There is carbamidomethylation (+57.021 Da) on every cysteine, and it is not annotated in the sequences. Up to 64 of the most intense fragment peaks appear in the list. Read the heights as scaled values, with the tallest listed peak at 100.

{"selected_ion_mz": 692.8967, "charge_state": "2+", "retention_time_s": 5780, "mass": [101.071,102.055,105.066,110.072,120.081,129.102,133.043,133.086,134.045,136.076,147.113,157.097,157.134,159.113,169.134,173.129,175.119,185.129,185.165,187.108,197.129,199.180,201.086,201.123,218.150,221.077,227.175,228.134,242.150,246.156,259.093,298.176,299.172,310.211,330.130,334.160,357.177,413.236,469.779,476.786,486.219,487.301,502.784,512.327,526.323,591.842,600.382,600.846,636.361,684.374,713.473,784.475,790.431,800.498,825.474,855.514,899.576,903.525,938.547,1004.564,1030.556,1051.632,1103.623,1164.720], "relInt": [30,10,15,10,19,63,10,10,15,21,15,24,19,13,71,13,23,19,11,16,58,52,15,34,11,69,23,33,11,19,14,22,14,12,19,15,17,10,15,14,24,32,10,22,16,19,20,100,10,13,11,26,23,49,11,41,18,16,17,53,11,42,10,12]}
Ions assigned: 175.119 = y1 +R | 487.301 = y4 +PSK | 600.382 = y5 +I | 713.473 = y6 +I | 800.498 = y7 +S | 899.576 = y8 +V | 157.097 = b1 +(+43.01)-I | 228.134 = b2 +A | 357.177 = b3 +E | 486.219 = b4 +E | 129.102 = a1 | 684.374 = parent-NH3++ | 298.176 = internal IPS | 330.130 = internal AEE | 102.055 = Imm-E
Peptide candidates:
#1 (+43.01)-IAEEVSIIPSKR (0.80)
Precursor neutral mass: 1383.779 Da

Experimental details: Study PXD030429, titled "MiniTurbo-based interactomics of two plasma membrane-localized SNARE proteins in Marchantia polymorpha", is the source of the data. The biological source of the sample is Marchantia polymorpha. The study sets up miniTurbo-based proximity biotin labelling in the liverwort Marchantia polymorpha, using the plasma membrane SNARE proteins MpSYP12A and MpSYP13B as baits. Streptavidin pulldowns are compared with a Myc co-immunoprecipitation approach to identify candidate interactors of each SNARE. The proteins underwent trypsin digestion. Instrument and fragmentation method: Q Exactive, HCD.